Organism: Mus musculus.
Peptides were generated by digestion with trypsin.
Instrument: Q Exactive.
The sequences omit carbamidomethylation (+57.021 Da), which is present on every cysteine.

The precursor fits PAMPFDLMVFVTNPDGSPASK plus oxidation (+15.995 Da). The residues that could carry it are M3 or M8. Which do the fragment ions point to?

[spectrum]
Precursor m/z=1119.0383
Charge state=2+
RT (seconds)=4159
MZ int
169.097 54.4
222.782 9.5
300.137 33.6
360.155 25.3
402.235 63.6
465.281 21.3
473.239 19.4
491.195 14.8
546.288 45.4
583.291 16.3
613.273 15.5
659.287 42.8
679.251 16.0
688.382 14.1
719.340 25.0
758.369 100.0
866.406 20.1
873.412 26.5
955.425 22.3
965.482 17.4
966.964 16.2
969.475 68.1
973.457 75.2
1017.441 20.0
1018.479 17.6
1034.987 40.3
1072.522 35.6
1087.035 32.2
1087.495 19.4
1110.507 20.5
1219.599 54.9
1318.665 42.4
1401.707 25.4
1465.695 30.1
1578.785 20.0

The modified residue is M8: PAMPFDLM[+15.9949]VFVTNPDGSPASK. The site that agrees with b3 at 300.137, b6 at 659.287 and y18++ at 969.475 is M8 and not M3.

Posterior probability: 99%
Interpreted peaks: y4 (402.235), y6 (546.288), y8 (758.369), y10 (973.457), y11 (1072.522), y12 (1219.599), y13 (1318.665), y14 (1465.695), y15 (1578.785), y18++ (969.475), y19++ (1034.987), b2 (169.097), b3 (300.137), b6 (659.287), b9 (1018.479), y14-CH4SO (1401.707), prec-CH4SO++ (1087.035), prec-NH3++ (1110.507), internal-PFD (360.155), internal-PFDL (473.239), internal-MPFD (491.195), internal-PFDLM[+15.9949]V (719.340)